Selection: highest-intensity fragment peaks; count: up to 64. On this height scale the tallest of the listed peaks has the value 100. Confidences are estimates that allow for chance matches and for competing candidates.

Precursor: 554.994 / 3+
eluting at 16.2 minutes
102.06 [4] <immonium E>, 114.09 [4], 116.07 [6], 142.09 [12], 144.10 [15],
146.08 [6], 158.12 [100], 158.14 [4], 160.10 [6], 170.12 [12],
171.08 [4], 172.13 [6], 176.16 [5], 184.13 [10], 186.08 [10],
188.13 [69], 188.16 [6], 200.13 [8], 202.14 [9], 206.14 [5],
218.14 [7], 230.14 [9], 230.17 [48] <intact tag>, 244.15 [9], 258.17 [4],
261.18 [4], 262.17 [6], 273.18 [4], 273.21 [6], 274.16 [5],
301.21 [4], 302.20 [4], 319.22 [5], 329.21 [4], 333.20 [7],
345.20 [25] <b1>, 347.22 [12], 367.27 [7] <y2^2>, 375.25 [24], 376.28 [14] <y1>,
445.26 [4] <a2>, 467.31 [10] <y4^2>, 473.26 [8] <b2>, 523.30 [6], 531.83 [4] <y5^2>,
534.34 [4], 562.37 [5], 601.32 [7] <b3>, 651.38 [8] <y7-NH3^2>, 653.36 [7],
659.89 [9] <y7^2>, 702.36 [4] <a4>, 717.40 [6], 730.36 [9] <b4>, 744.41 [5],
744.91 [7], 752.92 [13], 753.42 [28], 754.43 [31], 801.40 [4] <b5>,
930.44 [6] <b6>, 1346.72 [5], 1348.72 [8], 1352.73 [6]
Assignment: (+229.16)-DQQEAEK(+229.16)K(+229.16)
Confidence in the match: secure, 99%
Modifications: a TMT 6/10/11-plex tag on the N-terminus, a TMT 6/10/11-plex tag on K7 and a TMT 6/10/11-plex tag on K8
Calculated monoisotopic mass: 1661.9557 Da
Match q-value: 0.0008
Protein match: Cytoplasmic dynein 1 heavy chain 1 (Dync1h1, Q9JHU4)
Position in protein: 3244-3251
Organism: Mus musculus

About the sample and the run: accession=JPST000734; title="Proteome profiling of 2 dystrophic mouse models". Organism(s): Mus musculus. Recorded for this sample: strain: C57BL/6 background; material: tibialis anterior muscle; health: mixed: healthy and Duchenne muscular dystrophy models; time: 80 weeks of age; multiplexed genotypes: wild type, mdx, mdx52 (3 mice each); fraction: IEF fraction 61. Peptides were generated by digestion with trypsin. Acquired on Q Exactive with HCD.